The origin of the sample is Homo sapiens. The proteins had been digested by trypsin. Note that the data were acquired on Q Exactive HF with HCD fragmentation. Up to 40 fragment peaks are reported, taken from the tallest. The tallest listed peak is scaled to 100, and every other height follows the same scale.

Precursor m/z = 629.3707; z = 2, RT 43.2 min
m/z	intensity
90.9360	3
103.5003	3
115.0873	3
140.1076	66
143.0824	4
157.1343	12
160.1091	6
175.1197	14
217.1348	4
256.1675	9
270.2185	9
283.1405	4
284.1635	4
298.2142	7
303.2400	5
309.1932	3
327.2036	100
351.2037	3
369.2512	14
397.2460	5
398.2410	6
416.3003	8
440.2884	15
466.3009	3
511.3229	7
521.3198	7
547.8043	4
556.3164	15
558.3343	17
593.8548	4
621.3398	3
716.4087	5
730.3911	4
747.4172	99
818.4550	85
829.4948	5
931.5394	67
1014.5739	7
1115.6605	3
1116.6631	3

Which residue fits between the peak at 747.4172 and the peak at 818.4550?
Gap: 71.0378 | Match: alanine (A) | Residue mass: 71.0371

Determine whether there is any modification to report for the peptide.
Yep: propionylation on K3.

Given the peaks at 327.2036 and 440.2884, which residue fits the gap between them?
The match is leucine or isoleucine (L/I): gap 113.0848, residue mass 113.0841.

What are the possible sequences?
AAK[+56.0262]LAPEFAKR
Estimated confidence: 90%

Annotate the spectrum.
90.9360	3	none
103.5003	3	none
115.0873	3	a2
140.1076	66	none
143.0824	4	b2
157.1343	12	none
160.1091	6	none
175.1197	14	y1
217.1348	4	none
256.1675	9	b5^2
270.2185	9	internal K[+56.0262]L-28
283.1405	4	none
284.1635	4	none
298.2142	7	internal K[+56.0262]L
303.2400	5	none
309.1932	3	b3-18
327.2036	100	b3
351.2037	3	none
369.2512	14	internal AK[+56.0262]L
397.2460	5	none
398.2410	6	none
416.3003	8	none
440.2884	15	b4
466.3009	3	internal K[+56.0262]LAP
511.3229	7	b5
521.3198	7	y4
547.8043	4	none
556.3164	15	none
558.3343	17	y9^2
593.8548	4	y10^2
621.3398	3	none
716.4087	5	none
730.3911	4	y6-17
747.4172	99	y6
818.4550	85	y7
829.4948	5	none
931.5394	67	y8
1014.5739	7	none
1115.6605	3	y9
1116.6631	3	y9 iso1

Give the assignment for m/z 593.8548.
The peak at m/z 593.8548 belongs to y10^2, i.e. the last 10 residues (AKLAPEFAKR), charge 2+.

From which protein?
Peroxiredoxin-6 (PRDX6, P30041), residues 54 to 64.

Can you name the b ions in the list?
b2, b3, b4 and b5.

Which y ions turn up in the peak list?
y1, y4, y6, y7, y8, y9 and y10.